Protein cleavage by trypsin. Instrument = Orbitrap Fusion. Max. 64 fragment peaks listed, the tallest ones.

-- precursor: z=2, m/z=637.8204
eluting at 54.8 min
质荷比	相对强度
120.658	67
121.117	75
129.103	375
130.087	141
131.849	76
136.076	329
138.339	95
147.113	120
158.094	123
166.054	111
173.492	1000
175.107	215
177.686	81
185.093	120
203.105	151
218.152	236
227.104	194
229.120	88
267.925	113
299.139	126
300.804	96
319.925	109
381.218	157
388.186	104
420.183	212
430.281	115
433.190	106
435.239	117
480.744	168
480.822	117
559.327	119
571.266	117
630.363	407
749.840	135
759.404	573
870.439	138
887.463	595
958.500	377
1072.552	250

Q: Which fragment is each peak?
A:
y1-NH3: 158.09
a2: 175.11
b2-H2O: 185.09
b2: 203.11
b3-H2O: 299.14
b4: 388.19
y4: 430.28
y8-H2O++: 435.24
y5: 559.33
y6: 630.36
y7: 759.40
y8-NH3: 870.44
y8: 887.46
y9: 958.50
y10: 1072.55

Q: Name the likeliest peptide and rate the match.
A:
  TTNAQEAEAAIR - firm